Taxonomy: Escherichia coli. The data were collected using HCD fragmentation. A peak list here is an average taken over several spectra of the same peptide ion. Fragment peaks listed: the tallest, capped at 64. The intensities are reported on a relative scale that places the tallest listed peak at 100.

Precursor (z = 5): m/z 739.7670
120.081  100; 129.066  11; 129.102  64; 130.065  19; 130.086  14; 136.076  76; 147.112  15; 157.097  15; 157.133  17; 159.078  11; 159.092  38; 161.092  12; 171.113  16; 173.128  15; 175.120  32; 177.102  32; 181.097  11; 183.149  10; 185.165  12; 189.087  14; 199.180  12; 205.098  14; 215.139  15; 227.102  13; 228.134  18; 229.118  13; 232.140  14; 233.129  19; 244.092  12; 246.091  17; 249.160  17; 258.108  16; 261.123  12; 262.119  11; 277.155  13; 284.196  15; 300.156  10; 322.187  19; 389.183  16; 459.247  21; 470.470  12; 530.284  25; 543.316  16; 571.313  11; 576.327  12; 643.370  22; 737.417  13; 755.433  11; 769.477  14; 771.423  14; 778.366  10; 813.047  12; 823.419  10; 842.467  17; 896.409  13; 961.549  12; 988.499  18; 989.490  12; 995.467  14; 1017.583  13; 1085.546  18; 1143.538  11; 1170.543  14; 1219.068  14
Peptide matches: {"TSSLSILAIAGVEPYQEKPGEEYM[Oxidation]NEAQLAHFR": "fairly confident"}
Cleavages seen: 9 of 32 | Species: Escherichia coli
Annotation:
* 120.081 = immonium F
* 136.076 = immonium Y
* 161.092 = a2
* 175.120 = y1
* 189.087 = b2
* 228.134 = int. AGV
* 258.108 = b3-H2O
* 322.187 = y2
* 389.183 = int. PYQ
* 459.247 = y3
* 530.284 = y4
* 571.313 = b6-H2O
* 643.370 = y5
* 755.433 = b8-H2O
* 771.423 = y6
* 842.467 = y7
* 1085.546 = y9